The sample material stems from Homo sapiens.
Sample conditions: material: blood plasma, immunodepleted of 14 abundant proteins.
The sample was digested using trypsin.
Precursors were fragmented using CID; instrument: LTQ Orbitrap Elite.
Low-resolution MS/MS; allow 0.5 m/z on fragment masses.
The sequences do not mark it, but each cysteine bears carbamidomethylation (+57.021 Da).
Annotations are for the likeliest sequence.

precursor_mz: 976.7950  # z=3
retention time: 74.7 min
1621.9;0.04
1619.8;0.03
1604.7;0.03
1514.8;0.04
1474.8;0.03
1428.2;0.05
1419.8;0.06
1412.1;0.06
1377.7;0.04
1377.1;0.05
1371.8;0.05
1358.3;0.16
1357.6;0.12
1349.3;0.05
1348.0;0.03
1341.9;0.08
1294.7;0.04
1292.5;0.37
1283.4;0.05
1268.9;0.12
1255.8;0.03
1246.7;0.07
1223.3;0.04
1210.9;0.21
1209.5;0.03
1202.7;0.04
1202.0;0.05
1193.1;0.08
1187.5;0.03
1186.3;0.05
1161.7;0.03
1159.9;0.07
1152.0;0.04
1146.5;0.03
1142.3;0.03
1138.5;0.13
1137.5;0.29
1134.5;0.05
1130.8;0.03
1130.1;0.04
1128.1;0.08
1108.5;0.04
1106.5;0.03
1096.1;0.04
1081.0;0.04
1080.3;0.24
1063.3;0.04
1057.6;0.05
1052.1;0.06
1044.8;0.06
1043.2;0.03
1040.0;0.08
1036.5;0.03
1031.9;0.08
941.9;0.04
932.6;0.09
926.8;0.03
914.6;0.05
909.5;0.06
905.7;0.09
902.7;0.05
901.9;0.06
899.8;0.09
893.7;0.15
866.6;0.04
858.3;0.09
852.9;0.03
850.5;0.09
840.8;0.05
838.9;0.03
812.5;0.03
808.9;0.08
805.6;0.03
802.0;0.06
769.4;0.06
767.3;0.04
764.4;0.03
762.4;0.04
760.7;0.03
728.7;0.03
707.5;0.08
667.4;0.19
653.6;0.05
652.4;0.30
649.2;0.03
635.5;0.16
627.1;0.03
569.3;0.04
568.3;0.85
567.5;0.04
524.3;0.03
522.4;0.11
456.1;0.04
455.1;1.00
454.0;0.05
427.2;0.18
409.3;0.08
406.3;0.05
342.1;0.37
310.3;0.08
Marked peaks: 652.4 (y6) | 767.3 (y7) | 914.6 (y8) | 522.4 (y9²⁺) | 764.4 (y13²⁺) | 858.3 (y15²⁺) | 1052.1 (y19²⁺) | 1080.3 (y20²⁺) | 1137.5 (y21²⁺) | 1210.9 (y22²⁺) | 1358.3 (y24²⁺) | 905.7 (y24³⁺) | 769.4 (b6) | 1142.3 (b10) | 1514.8 (b14) | 1377.7 (b25²⁺) | 1292.5 (b23²⁺ or y23²⁺) | 653.6 (y6+i)
Matches:
#1 NVMYFNGNSDASTIKENQ[Deamidated]FDPPIVAR	weak
#2 NVMYFNGNSDASTIKEN[Deamidated]QFDPPIVAR	weak
#3 NVMYFNGNSDASTIKENQFDPPIVAR picked at isotope +1	very weak
Protein: Coagulation factor V (F5, P12259)
Location: 2014-2039
Species: Homo sapiens
Neutral mass: 2927.363 Da